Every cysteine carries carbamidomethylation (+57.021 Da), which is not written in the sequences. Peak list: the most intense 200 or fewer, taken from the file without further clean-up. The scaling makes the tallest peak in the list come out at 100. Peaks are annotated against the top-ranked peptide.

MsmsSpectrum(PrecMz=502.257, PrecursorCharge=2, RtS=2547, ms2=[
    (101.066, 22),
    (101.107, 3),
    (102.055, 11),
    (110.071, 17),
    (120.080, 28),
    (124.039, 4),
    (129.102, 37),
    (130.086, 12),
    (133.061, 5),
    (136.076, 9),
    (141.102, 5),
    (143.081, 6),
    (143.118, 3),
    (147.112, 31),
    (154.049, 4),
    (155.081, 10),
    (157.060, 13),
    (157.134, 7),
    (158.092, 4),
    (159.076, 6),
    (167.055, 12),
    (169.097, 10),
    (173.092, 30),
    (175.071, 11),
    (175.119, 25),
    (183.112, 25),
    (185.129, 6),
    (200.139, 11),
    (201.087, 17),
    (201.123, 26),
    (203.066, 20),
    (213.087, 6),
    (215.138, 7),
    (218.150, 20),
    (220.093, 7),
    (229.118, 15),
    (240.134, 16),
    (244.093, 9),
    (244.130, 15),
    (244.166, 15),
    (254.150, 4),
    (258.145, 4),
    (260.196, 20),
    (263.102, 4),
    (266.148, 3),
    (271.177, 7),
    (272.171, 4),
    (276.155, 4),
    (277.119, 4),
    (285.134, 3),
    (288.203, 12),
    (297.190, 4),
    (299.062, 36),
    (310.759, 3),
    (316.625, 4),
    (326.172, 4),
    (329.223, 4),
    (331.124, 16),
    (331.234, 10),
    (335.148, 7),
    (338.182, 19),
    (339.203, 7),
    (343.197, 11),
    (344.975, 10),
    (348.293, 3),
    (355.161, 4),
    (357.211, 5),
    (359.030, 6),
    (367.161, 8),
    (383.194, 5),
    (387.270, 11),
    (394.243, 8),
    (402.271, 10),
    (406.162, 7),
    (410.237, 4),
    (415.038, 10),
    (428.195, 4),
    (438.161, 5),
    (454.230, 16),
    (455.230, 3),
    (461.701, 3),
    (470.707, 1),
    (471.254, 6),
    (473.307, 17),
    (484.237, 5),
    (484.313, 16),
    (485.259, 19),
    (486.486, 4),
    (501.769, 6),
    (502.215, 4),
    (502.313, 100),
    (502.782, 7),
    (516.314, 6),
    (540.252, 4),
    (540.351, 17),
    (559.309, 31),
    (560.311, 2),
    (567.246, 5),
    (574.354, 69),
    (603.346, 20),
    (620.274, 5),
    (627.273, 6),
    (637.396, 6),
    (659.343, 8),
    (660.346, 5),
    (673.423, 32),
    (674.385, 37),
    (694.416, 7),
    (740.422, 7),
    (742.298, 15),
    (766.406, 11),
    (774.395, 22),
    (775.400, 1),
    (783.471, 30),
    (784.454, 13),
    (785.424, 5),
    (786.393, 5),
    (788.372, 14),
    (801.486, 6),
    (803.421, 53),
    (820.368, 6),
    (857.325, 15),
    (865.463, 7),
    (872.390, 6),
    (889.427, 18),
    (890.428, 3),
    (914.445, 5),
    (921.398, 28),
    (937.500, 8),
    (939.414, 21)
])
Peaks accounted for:
175.119 → y1 +R
288.203 → y2 +L
387.270 → y3 +V
516.314 → y4 +E
603.346 → y5 +S
674.385 → y6 +A
803.421 → y7 +E
201.087 → b2 +AE
158.092 → y1-17
271.177 → y2-17
786.393 → y7-17
173.092 → a2
102.055 → immonium E
Plausible peptides: {"AEEASEVLR": "firm"}
Molecular formula: C41H70N12O17; Monoisotopic mass: 1002.4982 Da; Matched intensity: 15%; Bonds covered: 7 of 8; Measured neutral mass: 1002.499 Da; Order not shown by the fragments: A1-E2
Apparently also in the isolation window: SDQVTAAIAK, 2+, precursor 502.27. Ions: y1 147.112, b2 203.066, y2 218.150, b3 331.124, y3 331.234, y4 402.271, y5 473.307, y6 574.354, y7 673.423, y8 801.486

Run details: Conditions of this sample: organism: Cuerna striata; material: spermatostyles (pooled from several males); extract: SDS-PAGE gel slice, in-gel tryptic digest; fraction: gel slice 3. Protein digestion was performed with trypsin. Acquired on Orbitrap Fusion Lumos.